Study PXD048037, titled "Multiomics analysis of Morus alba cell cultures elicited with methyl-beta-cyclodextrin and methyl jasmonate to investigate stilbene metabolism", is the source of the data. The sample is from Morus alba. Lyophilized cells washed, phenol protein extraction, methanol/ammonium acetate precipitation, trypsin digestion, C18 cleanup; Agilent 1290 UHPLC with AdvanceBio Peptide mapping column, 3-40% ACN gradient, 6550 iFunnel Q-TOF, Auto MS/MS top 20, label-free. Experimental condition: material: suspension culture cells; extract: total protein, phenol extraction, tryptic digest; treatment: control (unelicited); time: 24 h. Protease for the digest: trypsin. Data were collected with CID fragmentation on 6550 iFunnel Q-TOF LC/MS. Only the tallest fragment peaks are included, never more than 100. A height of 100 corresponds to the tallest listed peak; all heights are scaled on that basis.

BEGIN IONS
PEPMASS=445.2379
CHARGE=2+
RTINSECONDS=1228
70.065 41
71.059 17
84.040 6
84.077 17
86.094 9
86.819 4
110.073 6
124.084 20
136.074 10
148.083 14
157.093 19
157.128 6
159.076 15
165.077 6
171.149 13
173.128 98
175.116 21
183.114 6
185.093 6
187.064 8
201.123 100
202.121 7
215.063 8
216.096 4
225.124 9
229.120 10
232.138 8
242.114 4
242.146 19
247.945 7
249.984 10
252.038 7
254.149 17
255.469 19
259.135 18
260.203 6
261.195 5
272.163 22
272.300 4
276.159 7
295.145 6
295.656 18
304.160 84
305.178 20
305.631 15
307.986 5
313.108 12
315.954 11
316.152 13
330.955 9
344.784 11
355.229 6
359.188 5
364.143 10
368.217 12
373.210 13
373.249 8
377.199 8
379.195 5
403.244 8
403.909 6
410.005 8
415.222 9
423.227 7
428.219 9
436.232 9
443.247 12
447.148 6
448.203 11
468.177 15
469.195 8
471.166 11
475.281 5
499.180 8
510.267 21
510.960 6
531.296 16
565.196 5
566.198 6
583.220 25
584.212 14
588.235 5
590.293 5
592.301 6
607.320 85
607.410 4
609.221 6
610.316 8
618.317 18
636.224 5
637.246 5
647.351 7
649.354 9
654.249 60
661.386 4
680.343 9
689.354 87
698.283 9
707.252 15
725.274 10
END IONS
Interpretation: SLASEVQR
Match probability: 80%
Measured neutral mass: 888.461 Da
Peak annotations: b(2)+ 201.123, a(2)+ 173.128, y(6)+ 689.354, b(3)+ 272.163, y(1)+ 175.116, y(5)+ 618.317, b(3)-H2O+ 254.149, y(4)+ 531.296, Imm-L/I 86.094, parent-H2O++ 436.232, b(2)-H2O+ 183.114, b(4)+ 359.188